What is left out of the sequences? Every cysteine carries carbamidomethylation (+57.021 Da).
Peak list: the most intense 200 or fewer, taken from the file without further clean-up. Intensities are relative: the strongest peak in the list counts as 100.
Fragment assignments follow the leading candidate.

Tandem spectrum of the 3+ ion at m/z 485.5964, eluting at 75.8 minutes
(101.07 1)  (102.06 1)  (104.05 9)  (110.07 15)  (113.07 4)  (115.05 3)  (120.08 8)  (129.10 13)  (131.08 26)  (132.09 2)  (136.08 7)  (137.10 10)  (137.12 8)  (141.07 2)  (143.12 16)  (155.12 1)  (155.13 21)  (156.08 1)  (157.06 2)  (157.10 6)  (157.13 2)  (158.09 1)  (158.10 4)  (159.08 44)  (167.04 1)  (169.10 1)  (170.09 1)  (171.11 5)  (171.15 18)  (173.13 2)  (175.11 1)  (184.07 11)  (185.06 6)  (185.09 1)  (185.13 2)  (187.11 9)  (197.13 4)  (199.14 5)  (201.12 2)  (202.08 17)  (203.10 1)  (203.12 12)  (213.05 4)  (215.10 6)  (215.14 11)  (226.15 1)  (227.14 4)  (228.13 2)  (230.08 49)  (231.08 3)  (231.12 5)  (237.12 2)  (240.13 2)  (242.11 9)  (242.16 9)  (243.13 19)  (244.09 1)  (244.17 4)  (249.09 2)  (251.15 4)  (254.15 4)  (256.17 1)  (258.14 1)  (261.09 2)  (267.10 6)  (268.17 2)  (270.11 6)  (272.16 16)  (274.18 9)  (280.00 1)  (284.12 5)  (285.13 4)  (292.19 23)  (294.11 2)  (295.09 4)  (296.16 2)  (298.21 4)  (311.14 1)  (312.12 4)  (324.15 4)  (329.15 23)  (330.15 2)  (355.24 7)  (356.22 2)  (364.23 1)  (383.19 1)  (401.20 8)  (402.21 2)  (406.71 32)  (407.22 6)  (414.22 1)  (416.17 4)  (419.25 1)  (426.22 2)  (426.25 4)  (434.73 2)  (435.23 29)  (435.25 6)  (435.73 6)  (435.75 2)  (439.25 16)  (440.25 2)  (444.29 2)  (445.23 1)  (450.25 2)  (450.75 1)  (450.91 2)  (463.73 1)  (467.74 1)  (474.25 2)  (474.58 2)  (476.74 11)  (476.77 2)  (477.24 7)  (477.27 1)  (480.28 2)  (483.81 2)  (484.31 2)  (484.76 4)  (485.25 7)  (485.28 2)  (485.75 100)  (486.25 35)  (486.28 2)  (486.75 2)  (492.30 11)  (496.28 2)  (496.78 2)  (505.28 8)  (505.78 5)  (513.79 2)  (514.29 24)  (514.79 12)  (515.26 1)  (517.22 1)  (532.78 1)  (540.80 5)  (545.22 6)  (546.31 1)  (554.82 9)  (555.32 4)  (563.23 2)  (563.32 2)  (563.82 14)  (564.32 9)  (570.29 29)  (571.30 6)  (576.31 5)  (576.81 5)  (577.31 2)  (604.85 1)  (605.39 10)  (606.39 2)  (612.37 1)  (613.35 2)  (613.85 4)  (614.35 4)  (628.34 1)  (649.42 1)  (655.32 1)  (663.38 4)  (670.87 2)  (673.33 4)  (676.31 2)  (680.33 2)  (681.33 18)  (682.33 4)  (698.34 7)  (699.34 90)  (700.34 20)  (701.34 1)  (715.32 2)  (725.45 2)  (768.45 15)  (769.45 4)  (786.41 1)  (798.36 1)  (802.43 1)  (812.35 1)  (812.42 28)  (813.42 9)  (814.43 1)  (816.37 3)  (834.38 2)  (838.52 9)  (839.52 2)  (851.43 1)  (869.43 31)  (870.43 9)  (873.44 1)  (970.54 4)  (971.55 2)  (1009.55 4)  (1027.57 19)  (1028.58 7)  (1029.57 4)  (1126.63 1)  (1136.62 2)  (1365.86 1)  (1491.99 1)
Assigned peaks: 237.12 is y_5(2+) | 570.29 is y_6 | 699.34 is y_7 | 812.42 is y_8 | 406.71 is y_8(2+) | 869.43 is y_9 | 435.23 is y_9(2+) | 414.22 is y_13(3+) | 215.14 is b_2 | 272.16 is b_3 | 158.09 is y_1-NH3 | 681.33 is y_7-H2O | 851.43 is y_9-H2O | 426.22 is y_9-H2O(2+) | 476.74 is y_10-H2O(2+) | 197.13 is b_2-H2O | 254.15 is b_3-H2O | 434.73 is b_9-NH3(2+) | 244.17 is a_3 | 184.07 is internal-GSG-H2O | 202.08 is internal-GSG | 242.11 is internal-PGS | 284.12 is internal-Q(+0.98)PG | 401.20 is internal-TGLQ(+0.98) | 402.21 is internal-TGLQ(+0.98) M+1 | 407.22 is y_8(2+) M+1 | 435.73 is y_9(2+) M+1 | 477.24 is y_10-H2O(2+) M+1 | 571.30 is y_6 M+1 | 682.33 is y_7-H2O M+1 | 700.34 is y_7 M+1 | 701.34 is y_7 M+2 | 813.42 is y_8 M+1 | 814.43 is y_8 M+2 | 870.43 is y_9 M+1
Plausible peptides:
* LTGRGTGLQ(+0.98)PGSGPR, 90%
Modified residues: deamidation on Q9; Calculated monoisotopic mass: 1453.7637 Da; Matched intensity: 31%; Residues the ladder does not order: L1-T2, R4-T6, G11-R15

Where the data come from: In terms of species, the sample is from Homo sapiens. Sample conditions: material: cells; strain: 143B.TK- and its rho0 derivative (mixed); method: SILAC labelling, Q Exactive; silac mix: rho0 cells versus parental 143B.TK- cells. The method of fragmentation was HCD.